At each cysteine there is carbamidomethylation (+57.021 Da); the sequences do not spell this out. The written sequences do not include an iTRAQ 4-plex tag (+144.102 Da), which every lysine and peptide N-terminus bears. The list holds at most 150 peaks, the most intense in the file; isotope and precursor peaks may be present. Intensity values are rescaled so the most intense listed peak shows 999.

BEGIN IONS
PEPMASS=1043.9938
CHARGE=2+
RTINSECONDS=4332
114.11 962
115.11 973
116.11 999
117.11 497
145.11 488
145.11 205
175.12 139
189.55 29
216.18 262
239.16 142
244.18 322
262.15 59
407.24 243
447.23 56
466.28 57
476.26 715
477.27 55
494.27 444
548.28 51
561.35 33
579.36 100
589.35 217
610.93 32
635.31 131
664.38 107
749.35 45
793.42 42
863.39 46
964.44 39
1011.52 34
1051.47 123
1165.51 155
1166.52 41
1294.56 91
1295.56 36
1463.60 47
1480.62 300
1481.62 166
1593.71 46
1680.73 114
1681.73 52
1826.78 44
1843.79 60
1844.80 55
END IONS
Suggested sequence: VYSLGEENSTNNSTGQSR
Match probability: 0.99
Alternative assignments: none in contention
Modified residues: only the fixed ones
Molecular formula: C81[13C]3H135N26[15N]O35
Error: +2.2 ppm
Bonds covered: 16 of 17
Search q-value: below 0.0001
Organism: Mus musculus
Observed mass: 2085.973 Da
Fragment annotation: 114.11 reporter ion | 115.11 reporter ion | 116.11 reporter ion | 117.11 reporter ion | 145.11 whole tag | 175.12 y1+ | 216.18 a1+ | 244.18 b1+ | 262.15 y2+ | 407.24 b2+ | 447.23 y4+ | 466.28 a3+ | 476.26 b3-H2O+ | 477.27 b3-H2O+ M+1 | 494.27 b3+ | 548.28 y5+ | 589.35 b4-H2O+ | 635.31 y6+ | 664.38 b5+ | 749.35 y7+ | 793.42 b6+ | 863.39 y8+ | 964.44 y9+ | 1051.47 y10+ | 1165.51 y11+ | 1166.52 y11+ M+1 | 1294.56 y12+ | 1295.56 y12+ M+1 | 1463.60 y14-NH3+ | 1480.62 y14+ | 1481.62 y14+ M+1 | 1593.71 y15+ | 1680.73 y16+ | 1681.73 y16+ M+1 | 1826.78 y17-NH3+ | 1843.79 y17+ | 1844.80 y17+ M+1

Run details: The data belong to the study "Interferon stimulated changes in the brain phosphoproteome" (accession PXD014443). The sample was prepared from Mus musculus. The study asks how type I interferon (IFN-α) changes protein phosphorylation in the brain. Primary mouse microglia and astrocytes were treated with IFN-α for 0, 5, 15 and 30 min, and cerebella of transgenic GIFN39 mice with brain-targeted IFN-α production were compared with wild-type mice. Conditions were multiplexed with isobaric labels, and peptides were split into phospho-enriched and non-phosphorylated populations with HILIC fractionation. Recorded for this sample: material: primary astrocytes; extract: singly phosphorylated peptides; fraction: 2. Proteins were digested with trypsin. Spectra from Q Exactive.